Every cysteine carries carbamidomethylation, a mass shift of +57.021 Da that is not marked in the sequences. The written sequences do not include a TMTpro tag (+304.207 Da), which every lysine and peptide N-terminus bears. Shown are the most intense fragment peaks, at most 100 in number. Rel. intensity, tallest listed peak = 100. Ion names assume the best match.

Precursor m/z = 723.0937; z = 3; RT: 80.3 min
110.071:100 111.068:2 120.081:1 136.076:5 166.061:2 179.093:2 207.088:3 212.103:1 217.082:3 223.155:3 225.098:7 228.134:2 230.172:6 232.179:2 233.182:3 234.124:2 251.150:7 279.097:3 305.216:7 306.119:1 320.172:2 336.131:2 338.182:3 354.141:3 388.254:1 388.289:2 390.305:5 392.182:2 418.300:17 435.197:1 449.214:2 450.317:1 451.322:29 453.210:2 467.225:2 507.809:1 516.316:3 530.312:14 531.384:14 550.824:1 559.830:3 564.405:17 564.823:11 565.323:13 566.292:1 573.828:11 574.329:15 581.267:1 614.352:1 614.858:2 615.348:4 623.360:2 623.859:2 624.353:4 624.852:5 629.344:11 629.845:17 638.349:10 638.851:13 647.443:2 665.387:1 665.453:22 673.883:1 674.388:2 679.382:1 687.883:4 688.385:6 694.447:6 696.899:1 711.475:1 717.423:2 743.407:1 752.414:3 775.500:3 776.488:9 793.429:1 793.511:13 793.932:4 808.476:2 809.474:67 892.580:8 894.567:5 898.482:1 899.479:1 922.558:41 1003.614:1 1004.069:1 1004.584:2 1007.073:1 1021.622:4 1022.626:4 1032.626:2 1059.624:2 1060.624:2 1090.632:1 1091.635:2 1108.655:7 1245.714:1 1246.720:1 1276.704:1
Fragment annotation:
H immonium 110.071
Y immonium 136.076
internal HS-18 207.088
internal SE 217.082
internal LH-28 223.155
internal HS 225.098
internal VQ 228.134
internal LH 251.150
internal YD 279.097
tag ion 305.216
internal LHS-18 320.172
internal HSE-18 336.131
internal LHS 338.182
internal HSE 354.141
y4-18(2+) 388.254
a1 390.305
internal LYD 392.182
b1 418.300
y1 451.322
internal DLHS 453.210
internal LHSE 467.225
b6(2+) 530.312
b2 531.384
y2 564.405
b7-18(2+) 564.823
b7-18(2+) iso1 565.323
b7(2+) 573.828
b7(2+) iso1 574.329
y8-18(2+) 614.352
y8-18(2+) iso1 614.858
y8(2+) 623.360
y8(2+) iso1 623.859
b8-18(2+) 629.344
b8(2+) 638.349
b8(2+) iso1 638.851
y3-18 647.443
y3 665.453
b9(2+) 687.883
b9(2+) iso1 688.385
b3 694.447
parent-17(3+) 717.423
b10-17(2+) 743.407
y4-18 775.500
y4-17 776.488
b11-18(2+) 793.429
y4 793.511
b4 809.474
y5 892.580
a5 894.567
b5 922.558
y6-18 1003.614
y6 1021.622
y6 iso1 1022.626
b6 1059.624
b6 iso1 1060.624
y7-17 1091.635
y7 1108.655
y8 1245.714
y8 iso1 1246.720
Match: ILYDLHSEVQTLK
Match confidence: near certain, 99%
Elemental formula: C87[13C]14H165N19[15N]4O28
Theoretical neutral mass: 2166.2546 Da
Precursor error: +2.2 ppm
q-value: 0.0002
From protein: Spindle and kinetochore-associated protein 3 (SKA3, Q8IX90)
Protein positions: 43-55
Protein's organism: Homo sapiens
Observed mass: 2166.259 Da

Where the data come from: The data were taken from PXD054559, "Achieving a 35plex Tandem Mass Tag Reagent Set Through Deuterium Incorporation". The sample material stems from Homo sapiens. Experimental condition: material: cells. Digestion: trypsin. Acquired with HCD fragmentation.